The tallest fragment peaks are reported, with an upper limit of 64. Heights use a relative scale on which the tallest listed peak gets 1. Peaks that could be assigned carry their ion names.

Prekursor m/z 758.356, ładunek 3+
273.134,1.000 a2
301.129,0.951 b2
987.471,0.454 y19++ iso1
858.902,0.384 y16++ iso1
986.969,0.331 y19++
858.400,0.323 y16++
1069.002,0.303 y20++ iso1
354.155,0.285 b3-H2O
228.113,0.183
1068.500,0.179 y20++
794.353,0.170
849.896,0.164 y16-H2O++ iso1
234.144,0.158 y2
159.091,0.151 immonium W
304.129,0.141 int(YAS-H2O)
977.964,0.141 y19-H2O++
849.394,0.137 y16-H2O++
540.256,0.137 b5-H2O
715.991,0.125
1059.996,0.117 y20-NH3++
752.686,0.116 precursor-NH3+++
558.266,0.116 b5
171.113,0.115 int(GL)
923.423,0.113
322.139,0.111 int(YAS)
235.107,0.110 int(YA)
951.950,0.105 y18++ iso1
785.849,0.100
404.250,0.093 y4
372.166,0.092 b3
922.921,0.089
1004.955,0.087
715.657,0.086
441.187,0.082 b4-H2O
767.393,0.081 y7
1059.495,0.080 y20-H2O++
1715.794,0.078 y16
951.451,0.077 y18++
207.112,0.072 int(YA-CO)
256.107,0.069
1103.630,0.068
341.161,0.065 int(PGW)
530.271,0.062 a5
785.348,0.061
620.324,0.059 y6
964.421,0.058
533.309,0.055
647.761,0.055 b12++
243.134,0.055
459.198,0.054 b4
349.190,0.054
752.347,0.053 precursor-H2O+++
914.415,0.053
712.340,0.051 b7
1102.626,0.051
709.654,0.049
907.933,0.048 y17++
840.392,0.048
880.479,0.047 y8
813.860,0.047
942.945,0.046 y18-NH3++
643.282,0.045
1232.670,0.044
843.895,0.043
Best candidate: HYASVPGWASAEVIFSEGLSK with a calcium ion in place of two protons (+37.947 Da) (unlocalised)
Certainty: probable, 90%
Taxon: Acetivibrio thermocellus | Observed mass: 2272.046 Da

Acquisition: Sample details: organism: SEM1b microbial consortium (Ruminiclostridium thermocellum, Coprothermobacter proteolyticus, Methanothermobacter thermautotrophicus and others); material: cells from culture; medium: spruce cellulose medium; time: 13 h. Protein cleavage by trypsin. Instrument used: Q Exactive. Fragmentation used: HCD.